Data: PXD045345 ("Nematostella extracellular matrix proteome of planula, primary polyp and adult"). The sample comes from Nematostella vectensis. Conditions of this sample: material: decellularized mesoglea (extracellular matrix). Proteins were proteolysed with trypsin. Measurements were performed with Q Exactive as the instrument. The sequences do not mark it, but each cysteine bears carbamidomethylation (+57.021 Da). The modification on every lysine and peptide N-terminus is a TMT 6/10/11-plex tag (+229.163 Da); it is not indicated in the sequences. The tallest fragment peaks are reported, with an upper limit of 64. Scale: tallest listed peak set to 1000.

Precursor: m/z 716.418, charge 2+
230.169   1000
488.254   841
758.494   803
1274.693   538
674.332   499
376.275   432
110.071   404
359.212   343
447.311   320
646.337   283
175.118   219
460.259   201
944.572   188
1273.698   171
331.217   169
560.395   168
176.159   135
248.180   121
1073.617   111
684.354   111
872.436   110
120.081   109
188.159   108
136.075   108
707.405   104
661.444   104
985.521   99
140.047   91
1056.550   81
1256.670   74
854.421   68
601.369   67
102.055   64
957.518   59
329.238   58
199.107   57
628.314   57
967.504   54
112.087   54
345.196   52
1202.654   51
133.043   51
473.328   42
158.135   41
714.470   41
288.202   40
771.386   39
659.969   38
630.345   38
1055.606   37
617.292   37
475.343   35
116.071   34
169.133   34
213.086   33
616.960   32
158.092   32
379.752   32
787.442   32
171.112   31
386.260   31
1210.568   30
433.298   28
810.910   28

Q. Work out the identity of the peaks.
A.
| m/z | ion |
|---|---|
| 376.275 | y1 +K |
| 447.311 | y2 +A |
| 560.395 | y3 +I |
| 661.444 | y4 +T |
| 758.494 | y5 +P |
| 379.752 | y5 2+ |
| 944.572 | y6 +W |
| 1073.617 | y7 +E |
| 359.212 | b1 +E |
| 488.254 | b2 +E |
| 674.332 | b3 +W |
| 771.386 | b4 +P |
| 872.436 | b5 +T |
| 985.521 | b6 +I |
| 1056.550 | b7 +A |
| 1055.606 | y7-H2O |
| 854.421 | b5-H2O |
| 967.504 | b6-H2O |
| 331.217 | a1 |
| 460.259 | a2 |
| 646.337 | a3 |
| 957.518 | a6 |
| 707.405 | precursor-H2O 2+ |
| 171.112 | int(PT-CO) |
| 199.107 | int(PT) |
| 102.055 | imm(E) |
| 230.169 | whole tag |

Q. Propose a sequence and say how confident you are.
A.
  EEWPTIAK, 0.99

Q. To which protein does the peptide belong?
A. Tudor domain-containing protein (NEMVEDRAFT_v1g246510, A7SP53), residues 234 to 241.